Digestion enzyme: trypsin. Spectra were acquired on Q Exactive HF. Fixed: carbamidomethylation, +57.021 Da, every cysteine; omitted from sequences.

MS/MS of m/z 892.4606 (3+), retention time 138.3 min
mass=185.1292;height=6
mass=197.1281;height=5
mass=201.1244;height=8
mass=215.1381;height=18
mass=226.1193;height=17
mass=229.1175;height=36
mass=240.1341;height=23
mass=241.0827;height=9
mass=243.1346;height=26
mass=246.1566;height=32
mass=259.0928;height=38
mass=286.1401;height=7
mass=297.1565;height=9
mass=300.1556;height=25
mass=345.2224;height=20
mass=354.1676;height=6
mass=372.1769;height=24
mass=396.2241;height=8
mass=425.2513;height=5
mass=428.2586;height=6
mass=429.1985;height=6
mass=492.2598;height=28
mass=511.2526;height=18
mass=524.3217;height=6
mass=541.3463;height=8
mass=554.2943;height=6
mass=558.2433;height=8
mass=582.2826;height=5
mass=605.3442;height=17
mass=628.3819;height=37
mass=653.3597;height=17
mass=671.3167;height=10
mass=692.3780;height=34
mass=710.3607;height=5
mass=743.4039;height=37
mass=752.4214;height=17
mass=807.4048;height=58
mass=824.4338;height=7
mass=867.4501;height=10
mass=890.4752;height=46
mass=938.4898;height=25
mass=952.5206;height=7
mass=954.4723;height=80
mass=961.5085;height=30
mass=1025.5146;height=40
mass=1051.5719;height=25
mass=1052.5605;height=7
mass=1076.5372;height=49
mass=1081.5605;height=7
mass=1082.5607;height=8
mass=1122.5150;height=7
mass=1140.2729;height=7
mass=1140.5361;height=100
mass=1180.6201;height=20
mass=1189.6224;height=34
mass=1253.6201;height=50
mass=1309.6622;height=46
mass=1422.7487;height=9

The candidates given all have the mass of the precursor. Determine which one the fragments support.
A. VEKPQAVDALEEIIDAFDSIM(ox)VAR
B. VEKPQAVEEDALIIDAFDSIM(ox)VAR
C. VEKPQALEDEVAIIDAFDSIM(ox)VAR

Final answer: A, VEKPQAVDALEEIIDAFDSIM(ox)VAR. b and y ions that find a matching peak: 19 for A, 15 for B and 14 for C.

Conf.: firm
Identified fragments:
mz,ion
1140.54,y10
954.47,y8
807.40,y7
1253.62,y11
1076.54,y10-64
890.48,y8-64
1309.66,b12
1025.51,y9
259.09,internal EE
628.38,y6-64
743.40,y7-64
229.12,b2
1189.62,y11-64
692.38,y6
246.16,y2
961.51,y9-64
492.26,y4
243.13,internal LE
1051.57,b10
300.16,internal DAL
938.49,b9
372.18,internal LEE
1180.62,b11
345.22,y3
215.14,internal LE-28
511.25,internal PQAVD
605.34,y5
226.12,internal PQ
653.36,b6
752.42,b7
867.45,b8
1422.75,b13
297.16,internal PQA
241.08,internal EE-18
541.35,y5-64
201.12,a2
396.22,internal PQAV
1122.52,y10-18
286.14,internal AVD
428.26,y4-64
429.20,internal DALE
185.13,internal AL
354.17,internal LEE-18
425.25,internal KPQA